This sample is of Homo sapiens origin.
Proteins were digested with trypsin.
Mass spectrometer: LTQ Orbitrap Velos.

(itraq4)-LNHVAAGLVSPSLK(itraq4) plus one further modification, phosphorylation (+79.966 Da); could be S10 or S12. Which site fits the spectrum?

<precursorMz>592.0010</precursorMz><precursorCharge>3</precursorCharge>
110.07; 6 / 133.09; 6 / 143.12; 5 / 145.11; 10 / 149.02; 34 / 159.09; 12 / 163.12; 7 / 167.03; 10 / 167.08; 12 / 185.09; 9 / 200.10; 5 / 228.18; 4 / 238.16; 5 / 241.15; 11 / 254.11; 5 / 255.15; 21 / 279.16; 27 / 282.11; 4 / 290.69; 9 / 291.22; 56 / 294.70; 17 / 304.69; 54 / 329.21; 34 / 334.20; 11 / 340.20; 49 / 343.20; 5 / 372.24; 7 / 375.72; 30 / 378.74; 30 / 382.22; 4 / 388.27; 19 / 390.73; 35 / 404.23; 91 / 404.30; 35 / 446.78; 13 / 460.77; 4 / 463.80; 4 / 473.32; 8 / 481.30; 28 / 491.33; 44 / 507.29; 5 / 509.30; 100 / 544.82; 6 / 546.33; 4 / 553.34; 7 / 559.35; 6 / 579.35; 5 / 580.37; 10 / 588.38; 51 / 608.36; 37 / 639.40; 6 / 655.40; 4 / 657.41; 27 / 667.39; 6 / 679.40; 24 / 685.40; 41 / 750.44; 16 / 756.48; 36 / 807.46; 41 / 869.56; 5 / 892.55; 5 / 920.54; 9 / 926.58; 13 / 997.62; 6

The modification is placed on S10, which gives (itraq4)-LNHVAAGLVS(ph)PSLK(itraq4). Take y4^2 at 294.70, y3 at 491.33 and y4 at 588.38: this evidence fits S10 and not S12.

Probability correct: 99%
Annotated peaks:
110.07	imm H
145.11	tag ion
167.08	PS-18 internal
185.09	PS internal
200.10	AAG internal
255.15	b3^2
291.22	y1
294.70	y4^2
304.69	b4^2
329.21	y5-98^2
340.20	b5^2
372.24	b2
375.72	b6^2
378.74	y6-98^2
404.23	b7^2
404.30	y2
460.77	b8^2
463.80	y8-98^2
473.32	y3-18
481.30	a3
491.33	y3
509.30	b3
544.82	b10-98^2
559.35	p-98^3
580.37	a4
588.38	y4
608.36	b4
657.41	y5-98
679.40	b5
750.44	b6
756.48	y6-98
807.46	b7
869.56	y7-98
892.55	a8
920.54	b8
926.58	y8-98
997.62	y9-98